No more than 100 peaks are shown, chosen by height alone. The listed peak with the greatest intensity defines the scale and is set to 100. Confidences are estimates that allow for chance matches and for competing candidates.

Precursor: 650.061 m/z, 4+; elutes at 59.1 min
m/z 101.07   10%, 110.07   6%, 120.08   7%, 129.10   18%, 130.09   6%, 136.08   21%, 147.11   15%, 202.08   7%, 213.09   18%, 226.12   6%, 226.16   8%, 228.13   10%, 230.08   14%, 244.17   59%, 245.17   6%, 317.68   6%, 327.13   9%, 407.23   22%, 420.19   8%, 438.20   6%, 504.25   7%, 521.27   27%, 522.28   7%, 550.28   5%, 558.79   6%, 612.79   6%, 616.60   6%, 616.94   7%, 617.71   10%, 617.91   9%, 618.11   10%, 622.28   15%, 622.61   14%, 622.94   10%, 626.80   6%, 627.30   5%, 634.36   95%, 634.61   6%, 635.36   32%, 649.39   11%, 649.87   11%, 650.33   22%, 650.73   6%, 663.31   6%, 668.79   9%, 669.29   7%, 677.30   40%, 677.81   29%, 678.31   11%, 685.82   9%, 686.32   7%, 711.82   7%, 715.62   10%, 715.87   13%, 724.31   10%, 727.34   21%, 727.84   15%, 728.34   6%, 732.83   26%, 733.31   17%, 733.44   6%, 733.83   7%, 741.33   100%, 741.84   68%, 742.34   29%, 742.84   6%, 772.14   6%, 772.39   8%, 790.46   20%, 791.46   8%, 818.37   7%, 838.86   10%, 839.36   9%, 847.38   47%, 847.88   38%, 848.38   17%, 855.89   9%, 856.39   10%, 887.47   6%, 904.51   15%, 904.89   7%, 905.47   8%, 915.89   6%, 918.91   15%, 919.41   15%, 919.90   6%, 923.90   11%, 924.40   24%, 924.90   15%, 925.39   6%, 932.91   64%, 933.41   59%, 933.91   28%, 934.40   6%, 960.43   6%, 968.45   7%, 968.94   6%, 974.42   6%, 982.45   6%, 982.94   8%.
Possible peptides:
- NDVCRPGRYYEQPDNGVLNYPK - secure
Mods: none | Calculated monoisotopic mass: 2596.2129 Da | Cleavages seen: 10 of 21 | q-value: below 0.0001 | Protein: Sodium/potassium-transporting ATPase subunit beta-2 (Atp1b2, P14231) | Taxon: Mus musculus | Observed mass: 2596.215 Da | Stretches of unproven order: N1-D2, V3-E11, P13-D14, N15-G16
Peak identities:
y1 +K	147.11
y2 +P	244.17
y3 +Y	407.23
y4 +N	521.27
y5 +L	634.36
y5^2	317.68
y10^2	558.79
b2 +ND	230.08
b11^2	677.30
b12^2 +Q	741.33
b14^2 +PD	847.38
b16^2 +NG	932.91
b16^3	622.28
b17^2 +V	982.45
y1-18	129.10
y1-17	130.09
y2-18	226.16
y4-17	504.25
y8-17	887.47
y10-17^2	550.28
b11-17^2	668.79
b12-17^2	732.83
b14-17^2	838.86
b16-18^2	923.90
b16-17^2	924.40
a2	202.08
internal PD	213.09
internal QP	226.12
internal LN	228.13
internal PDN	327.13
imm(Q)	101.07
imm(Y)	136.08
y2 isotope	245.17
y4 isotope	522.28
b16^3 isotope	622.61
b16^3 2nd isotope	622.94
y5 isotope	635.36
b11-17^2 isotope	669.29
b11^2 isotope	677.81
b11^2 2nd isotope	678.31
b12^2 isotope	741.84
b12^2 2nd isotope	742.34
b12^2 3rd isotope	742.84
b14-17^2 isotope	839.36
b14^2 isotope	847.88
b14^2 2nd isotope	848.38
b16-17^2 isotope	924.90
b16-17^2 2nd isotope	925.39
b16^2 isotope	933.41
b16^2 2nd isotope	933.91
b16^2 3rd isotope	934.40

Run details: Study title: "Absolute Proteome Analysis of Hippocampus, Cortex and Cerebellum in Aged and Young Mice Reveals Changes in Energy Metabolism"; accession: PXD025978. Species of origin: Mus musculus. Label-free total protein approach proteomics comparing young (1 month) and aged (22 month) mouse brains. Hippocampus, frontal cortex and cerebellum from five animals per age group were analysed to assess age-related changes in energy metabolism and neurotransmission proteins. The sample: strain: C57BL/10J; extract: SDS lysate, MED FASP LysC and trypsin digest. Proteolysis: trypsin. Instrument and fragmentation method: Q Exactive HF, HCD.